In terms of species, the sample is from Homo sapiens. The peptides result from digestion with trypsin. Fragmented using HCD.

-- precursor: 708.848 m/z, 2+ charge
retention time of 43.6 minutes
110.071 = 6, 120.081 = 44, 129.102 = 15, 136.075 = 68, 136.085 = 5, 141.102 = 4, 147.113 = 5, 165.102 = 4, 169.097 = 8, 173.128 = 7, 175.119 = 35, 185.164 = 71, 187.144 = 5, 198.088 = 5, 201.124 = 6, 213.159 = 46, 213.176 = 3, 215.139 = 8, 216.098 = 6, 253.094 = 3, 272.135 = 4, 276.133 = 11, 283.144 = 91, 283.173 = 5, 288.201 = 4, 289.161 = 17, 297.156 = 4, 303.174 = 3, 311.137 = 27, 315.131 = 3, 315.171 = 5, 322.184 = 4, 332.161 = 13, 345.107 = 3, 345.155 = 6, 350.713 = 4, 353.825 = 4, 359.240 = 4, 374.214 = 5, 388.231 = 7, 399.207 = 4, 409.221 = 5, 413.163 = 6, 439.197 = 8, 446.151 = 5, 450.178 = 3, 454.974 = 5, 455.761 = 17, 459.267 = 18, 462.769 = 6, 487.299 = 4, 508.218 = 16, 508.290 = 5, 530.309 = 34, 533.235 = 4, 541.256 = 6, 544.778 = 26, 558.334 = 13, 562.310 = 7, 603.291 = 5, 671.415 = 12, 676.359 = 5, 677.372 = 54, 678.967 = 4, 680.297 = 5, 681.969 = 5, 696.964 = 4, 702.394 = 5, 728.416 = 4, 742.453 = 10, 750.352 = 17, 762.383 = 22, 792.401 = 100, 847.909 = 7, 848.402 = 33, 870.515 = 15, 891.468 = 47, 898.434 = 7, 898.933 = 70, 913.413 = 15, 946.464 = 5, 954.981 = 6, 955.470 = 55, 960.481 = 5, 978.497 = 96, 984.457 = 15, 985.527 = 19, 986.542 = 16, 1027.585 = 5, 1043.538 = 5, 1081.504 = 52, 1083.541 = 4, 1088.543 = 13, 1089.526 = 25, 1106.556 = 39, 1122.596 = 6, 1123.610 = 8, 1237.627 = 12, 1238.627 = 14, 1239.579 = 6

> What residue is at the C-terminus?
It is arginine (R).

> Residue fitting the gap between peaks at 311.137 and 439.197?
A residue mass of 128.059, that of glutamine (Q), matches the observed gap of 128.060.

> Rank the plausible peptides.
YFQSVDFAAVNR
Conf.: near certain

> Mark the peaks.
792.401,y7
978.497,y9
283.144,a2
136.075,Y immonium
677.372,y6
891.468,y8
120.081,F immonium
1106.556,y10
175.119,y1
530.309,y5
311.137,b2
544.778,y10-H2O++
1089.526,y10-NH3
459.267,y4
289.161,y2
508.218,b4-H2O
1088.543,y10-H2O
276.133,int(FQ)
439.197,b3
388.231,y3
216.098,int(QS)
198.088,int(QS-H2O)
960.481,y9-H2O
272.135,y2-NH3

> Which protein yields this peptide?
Adhesion G-protein coupled receptor V1 (ADGRV1, Q8WXG9), residues 3495 to 3506.